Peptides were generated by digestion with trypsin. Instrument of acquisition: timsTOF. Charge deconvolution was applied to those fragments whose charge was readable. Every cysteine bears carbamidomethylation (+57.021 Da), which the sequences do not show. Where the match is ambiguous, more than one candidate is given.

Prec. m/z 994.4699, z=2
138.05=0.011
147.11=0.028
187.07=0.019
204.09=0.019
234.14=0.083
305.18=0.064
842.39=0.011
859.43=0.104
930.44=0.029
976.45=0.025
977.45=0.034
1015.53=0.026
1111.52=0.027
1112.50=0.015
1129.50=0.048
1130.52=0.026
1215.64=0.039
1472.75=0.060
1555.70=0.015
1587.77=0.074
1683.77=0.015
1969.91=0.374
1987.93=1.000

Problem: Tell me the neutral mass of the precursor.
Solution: 1986.925 Da [(m/z − 1.00728) × 2].

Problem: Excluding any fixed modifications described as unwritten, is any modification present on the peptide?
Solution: Modifications to report: none.

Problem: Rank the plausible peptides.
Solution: EGVDDQESLRPSNQQASK, probability 0.99

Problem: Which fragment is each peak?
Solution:
147.11,y1
234.14,y2
305.18,y3
859.43,y8
1015.53,y9
1215.64,y11
1472.75,y13
1587.77,y14
187.07,b2
1129.50,b10
1555.70,b14
1683.77,b15
1112.50,b10-NH3
1987.93,parent

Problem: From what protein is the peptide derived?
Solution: Secretogranin-1 (Chgb, P16014), residues 131 to 148.

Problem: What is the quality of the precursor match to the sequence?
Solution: The m/z should be 994.4694 in theory, so the error is +0.5 ppm.